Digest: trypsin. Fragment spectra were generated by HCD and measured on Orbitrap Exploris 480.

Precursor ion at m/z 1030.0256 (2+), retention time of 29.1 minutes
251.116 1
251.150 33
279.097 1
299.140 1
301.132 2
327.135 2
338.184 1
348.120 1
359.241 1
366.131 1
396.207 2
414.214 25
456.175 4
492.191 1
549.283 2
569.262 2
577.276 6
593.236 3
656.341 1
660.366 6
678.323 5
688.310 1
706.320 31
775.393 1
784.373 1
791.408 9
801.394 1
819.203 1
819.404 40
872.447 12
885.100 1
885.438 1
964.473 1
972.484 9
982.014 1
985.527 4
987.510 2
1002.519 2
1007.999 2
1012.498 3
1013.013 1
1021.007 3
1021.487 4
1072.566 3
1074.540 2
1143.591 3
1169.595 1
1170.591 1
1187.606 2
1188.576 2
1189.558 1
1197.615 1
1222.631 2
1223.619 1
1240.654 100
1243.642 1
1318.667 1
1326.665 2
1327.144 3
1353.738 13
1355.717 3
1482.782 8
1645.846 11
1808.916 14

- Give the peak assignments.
  y3 (359.241); y6 (660.366); y7 (775.393); y8 (872.447); y9 (985.527); y10 (1072.566); y11 (1143.591); y12 (1240.654); y13 (1353.738); y14 (1482.782); y15 (1645.846); y16 (1808.916); b2 (251.150); b3 (414.214); b4 (577.276); b5 (706.320); b6 (819.404); b10 (1187.606); y12-NH3 (1223.619); y17-H2O²⁺ (964.473); b3-H2O (396.207); b5-H2O (688.310); b6-H2O (801.394); b10-H2O (1169.595); a4 (549.283); a5 (678.323); a6 (791.408); int. YY-CO (299.140); int. HY (301.132); int. YY (327.135); int. YYE (456.175); int. YYEI (569.262); int. HYYE (593.236); b10-H2O M+1 (1170.591)

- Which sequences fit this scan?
  LHYYEIPASLPDATELAR - 0.99

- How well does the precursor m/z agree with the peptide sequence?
  A theoretical m/z of 1030.0284 puts the error at -2.7 ppm.